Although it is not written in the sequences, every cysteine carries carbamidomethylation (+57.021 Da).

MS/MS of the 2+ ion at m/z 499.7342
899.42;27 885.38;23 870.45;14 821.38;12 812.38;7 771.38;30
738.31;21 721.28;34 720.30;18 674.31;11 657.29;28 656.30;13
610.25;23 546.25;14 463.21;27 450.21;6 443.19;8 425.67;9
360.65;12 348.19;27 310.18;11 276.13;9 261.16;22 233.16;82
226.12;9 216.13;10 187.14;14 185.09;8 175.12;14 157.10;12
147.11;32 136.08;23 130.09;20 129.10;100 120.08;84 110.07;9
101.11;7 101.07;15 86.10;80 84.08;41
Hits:
1. LFQM(ox)N(deam)SNK | low
2. LFQM(ox)NSN(deam)K | low
Positional isomers that this scan does not fully resolve.
Protein match: Elongation factor G (fusA, A0A0S3UJJ2)
Species: Prevotella intermedia
Precursor neutral mass: 997.454 Da
Marked peaks for the first candidate: imm(K-17) = 84.08 | imm(L/I) = 86.10 | imm(Q) = 101.07 | imm(K) = 101.11 | imm(F) = 120.08 | y1-18 = 129.10 | y1-17 = 130.09 | y1 = 147.11 | a2 = 233.16 | b2 = 261.16 | int FQ = 276.13 | y3 = 348.19 | y6-18^2 = 360.65 | y7^2 = 443.19 | y4 = 463.21 | y5-64 = 546.25 | y5 = 610.25 | y6-64 = 674.31 | b6-18 = 720.30 | b6-17 = 721.28 | b6 = 738.31 | y7-64 = 821.38 | y7 = 885.38

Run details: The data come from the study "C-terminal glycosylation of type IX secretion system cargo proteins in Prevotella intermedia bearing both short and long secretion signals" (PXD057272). Sample species: Prevotella intermedia ATCC 25611 = DSM 20706. Sample conditions: strain: ATCC 25611; medium: brain-heart infusion and tryptic soy broth with hemin, vitamin K and cysteine; time: 24 h growth. Protease for the digest: trypsin. Instrument used: Orbitrap Fusion Lumos.